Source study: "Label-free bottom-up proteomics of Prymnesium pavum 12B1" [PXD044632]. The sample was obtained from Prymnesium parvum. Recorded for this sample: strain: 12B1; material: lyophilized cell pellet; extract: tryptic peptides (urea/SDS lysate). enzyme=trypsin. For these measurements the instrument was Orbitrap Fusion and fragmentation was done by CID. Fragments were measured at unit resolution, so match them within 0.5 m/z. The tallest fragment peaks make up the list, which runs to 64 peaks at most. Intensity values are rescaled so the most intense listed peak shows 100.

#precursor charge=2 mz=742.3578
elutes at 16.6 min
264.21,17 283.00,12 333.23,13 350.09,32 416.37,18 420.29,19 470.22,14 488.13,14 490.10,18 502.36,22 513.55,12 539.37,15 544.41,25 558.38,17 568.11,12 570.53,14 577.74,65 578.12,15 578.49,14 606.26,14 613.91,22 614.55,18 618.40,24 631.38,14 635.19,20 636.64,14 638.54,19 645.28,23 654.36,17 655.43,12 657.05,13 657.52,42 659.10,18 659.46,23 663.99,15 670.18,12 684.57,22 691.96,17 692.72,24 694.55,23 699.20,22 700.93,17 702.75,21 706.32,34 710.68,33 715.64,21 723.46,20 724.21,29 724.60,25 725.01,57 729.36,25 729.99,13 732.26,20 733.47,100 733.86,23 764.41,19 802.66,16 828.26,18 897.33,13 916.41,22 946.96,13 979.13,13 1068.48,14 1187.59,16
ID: DVDHTEKDQIQR
ID confidence: 0.98
Alternatives: nothing close
PTMs: none
Chemical formula: C60H98N20O24
Calculated monoisotopic mass: 1482.7063 Da
Error: -3.5 ppm
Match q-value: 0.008
From protein: Dynein intermediate chain (AB1Y20_017405, A0AB34JN29)
Species: Prymnesium parvum
Order not fixed by the main ion series: D1-D3, H4-T5, E6-K7, I10-R12
Fragment assignments:
416.37 → y3 +IQR
544.41 → y4 +Q
659.46 → y5 +D
916.41 → y7 +EK
577.74 → y9^2+ +HT
568.11 → b5
1068.48 → b9
733.47 → prec-H2O^2+